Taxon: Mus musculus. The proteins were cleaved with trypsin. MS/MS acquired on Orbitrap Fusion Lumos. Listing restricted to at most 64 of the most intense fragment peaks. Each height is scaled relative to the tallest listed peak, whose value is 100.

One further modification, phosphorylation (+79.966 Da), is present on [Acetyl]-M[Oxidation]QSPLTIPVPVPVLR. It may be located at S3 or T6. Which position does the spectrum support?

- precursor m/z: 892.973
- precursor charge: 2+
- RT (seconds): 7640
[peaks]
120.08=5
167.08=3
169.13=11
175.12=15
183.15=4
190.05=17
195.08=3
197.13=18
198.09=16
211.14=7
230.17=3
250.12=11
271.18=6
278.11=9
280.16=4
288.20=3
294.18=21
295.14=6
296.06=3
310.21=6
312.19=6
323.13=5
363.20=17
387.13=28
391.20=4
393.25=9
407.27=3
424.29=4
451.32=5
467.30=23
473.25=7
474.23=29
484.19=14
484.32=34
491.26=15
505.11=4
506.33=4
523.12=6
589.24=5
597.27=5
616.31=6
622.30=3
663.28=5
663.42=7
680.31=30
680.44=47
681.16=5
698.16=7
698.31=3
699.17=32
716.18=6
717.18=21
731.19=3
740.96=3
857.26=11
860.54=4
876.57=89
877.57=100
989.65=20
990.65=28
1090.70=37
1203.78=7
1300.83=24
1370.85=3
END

The evidence from y10 at 1090.70, y11 at 1203.78 and y12 at 1300.83 fits S3 and not T6. Site = S3; peptide = [Acetyl]-M[Oxidation]QS[Phospho]PLTIPVPVPVLR.

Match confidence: confident
Marked peaks:
- 175.12: y1
- 288.20: y2
- 484.32: y4
- 680.44: y6
- 876.57: y8
- 989.65: y9
- 1090.70: y10
- 1203.78: y11
- 1300.83: y12
- 190.05: b1
- 271.18: y2-NH3
- 467.30: y4-NH3
- 663.42: y6-NH3
- 387.13: b3-H3PO4
- 484.19: b4-H3PO4
- 597.27: b5-H3PO4
- 698.31: b6-H3PO4
- 169.13: PV-CO internal
- 183.15: PL-CO internal
- 197.13: PV internal
- 211.14: PL internal
- 294.18: PVP internal
- 296.06: QS[Phospho] internal
- 310.21: IPV internal
- 312.19: PLT internal
- 393.25: PVPV internal
- 407.27: IPVP internal
- 506.33: PVPVL internal